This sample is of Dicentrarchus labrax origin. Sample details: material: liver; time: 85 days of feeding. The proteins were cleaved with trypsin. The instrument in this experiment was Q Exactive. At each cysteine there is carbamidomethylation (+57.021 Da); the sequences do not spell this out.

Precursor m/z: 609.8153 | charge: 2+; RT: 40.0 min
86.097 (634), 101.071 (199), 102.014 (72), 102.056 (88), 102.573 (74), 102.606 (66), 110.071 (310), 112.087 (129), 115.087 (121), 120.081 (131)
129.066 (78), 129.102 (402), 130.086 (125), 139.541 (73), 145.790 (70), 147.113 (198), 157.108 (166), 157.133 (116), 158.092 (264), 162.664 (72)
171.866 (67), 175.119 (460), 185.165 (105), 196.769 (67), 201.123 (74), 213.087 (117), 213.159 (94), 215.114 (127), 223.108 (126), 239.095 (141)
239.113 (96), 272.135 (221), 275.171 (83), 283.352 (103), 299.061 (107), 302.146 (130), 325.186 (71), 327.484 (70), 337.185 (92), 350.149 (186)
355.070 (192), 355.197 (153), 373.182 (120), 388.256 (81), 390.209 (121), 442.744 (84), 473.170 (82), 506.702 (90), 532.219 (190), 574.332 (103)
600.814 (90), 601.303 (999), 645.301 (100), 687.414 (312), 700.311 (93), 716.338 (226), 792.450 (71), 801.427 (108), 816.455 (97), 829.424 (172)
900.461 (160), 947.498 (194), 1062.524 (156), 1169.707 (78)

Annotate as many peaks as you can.
175.119 (y1), 390.209 (y4), 574.332 (y6), 687.414 (y7), 816.455 (y8), 947.498 (y9), 1062.524 (y10), 272.135 (b2), 532.219 (b4), 645.301 (b5), 716.338 (b6), 829.424 (b7), 900.461 (b8), 157.108 (y1-H2O), 158.092 (y1-NH3), 215.114 (y2-NH3), 302.146 (y3-NH3), 373.182 (y4-NH3), 801.427 (a7), 600.814 (prec-H2O²⁺), 601.303 (prec-NH3²⁺), 86.097 (imm. L/I), 102.056 (imm. E), 112.087 (imm. R-NH3)

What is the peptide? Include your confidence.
{"RDMELAIASGR": "99%"}

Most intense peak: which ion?
mz=601.303; ion=prec-NH3²⁺; description=the whole peptide after loss of ammonia